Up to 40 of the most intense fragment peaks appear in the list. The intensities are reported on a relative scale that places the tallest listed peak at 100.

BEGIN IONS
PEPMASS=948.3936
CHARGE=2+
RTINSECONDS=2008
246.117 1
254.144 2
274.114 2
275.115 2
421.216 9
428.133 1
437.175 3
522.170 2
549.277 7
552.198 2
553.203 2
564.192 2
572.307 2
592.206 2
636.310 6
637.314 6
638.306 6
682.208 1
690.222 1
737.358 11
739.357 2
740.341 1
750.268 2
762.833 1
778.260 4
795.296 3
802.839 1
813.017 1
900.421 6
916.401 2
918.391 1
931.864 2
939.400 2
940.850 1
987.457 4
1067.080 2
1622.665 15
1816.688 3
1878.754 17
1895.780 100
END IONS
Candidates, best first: {"SWYDNENSYTSQM(ox)VR": 0.99}
PTMs: oxidation on M13; Molecular formula: C80H114N22O30S; Bonds covered: 10 of 14; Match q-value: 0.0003; Observed mass: 1894.773 Da; Residues the ladder does not order: S1-W2, N5-E6, M13-R15
Labelled peaks: {"a(2)": 246.12, "b(2)": 274.11, "y(3)": 421.22, "b(3)": 437.18, "y(4)": 549.28, "b(4)": 552.20, "y(5)": 636.31, "y(6)": 737.36, "b(6)-NH3": 778.26, "b(6)": 795.30, "y(13)-H2O++": 802.84, "y(7)": 900.42, "p-H2O++": 939.40, "y(8)": 987.46, "y(13)": 1622.67, "p": 1895.78}

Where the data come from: Proteins were subjected to digestion with trypsin.